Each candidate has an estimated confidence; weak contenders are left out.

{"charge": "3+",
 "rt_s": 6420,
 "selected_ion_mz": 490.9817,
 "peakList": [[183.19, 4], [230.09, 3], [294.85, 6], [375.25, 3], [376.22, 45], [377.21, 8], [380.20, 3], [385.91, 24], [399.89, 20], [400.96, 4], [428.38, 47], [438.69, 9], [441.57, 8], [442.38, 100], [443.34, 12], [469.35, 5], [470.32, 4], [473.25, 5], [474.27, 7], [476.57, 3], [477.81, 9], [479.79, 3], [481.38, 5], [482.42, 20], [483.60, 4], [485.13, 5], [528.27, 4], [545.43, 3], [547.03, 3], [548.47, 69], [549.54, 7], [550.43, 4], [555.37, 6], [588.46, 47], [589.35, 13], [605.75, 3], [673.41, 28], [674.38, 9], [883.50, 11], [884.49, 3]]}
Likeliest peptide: [TMT6plex]-SVEQPIVLK[TMT6plex]
Probability correct: 98%
Mods: a TMT 6/10/11-plex tag on the N-terminus and a TMT 6/10/11-plex tag on K9
Elemental formula: C62[13C]8H121N13[15N]2O18
Calculated mass: 1469.9223 Da
Precursor mass error: +0.7 ppm
Explained intensity: 68%
Backbone bonds with an ion: 5 of 8
From protein: Ras GTPase-activating protein 3 (RASA3, Q14644)
Protein positions: 571-579
Species: Homo sapiens
Measured neutral mass: 1469.923 Da
Order taken from the database: S1-E3, V7-L8
Peak identities: {"294.85": "y3(2+)", "376.22": "y1", "377.21": "y1 iso1", "385.91": "b5(2+)", "399.89": "y5(2+)", "442.38": "b6(2+)", "485.13": "precursor-H2O(3+)", "545.43": "b3", "548.47": "b8(2+)", "588.46": "y3", "589.35": "y3 iso1", "673.41": "b4", "674.38": "b4 iso1", "883.50": "b6", "884.49": "b6 iso1"}

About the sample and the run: Sample: Homo sapiens. Peptides were generated by digestion with trypsin. Data were collected with CID fragmentation on Orbitrap Fusion. MS2 resolution: low (0.5 m/z tolerance).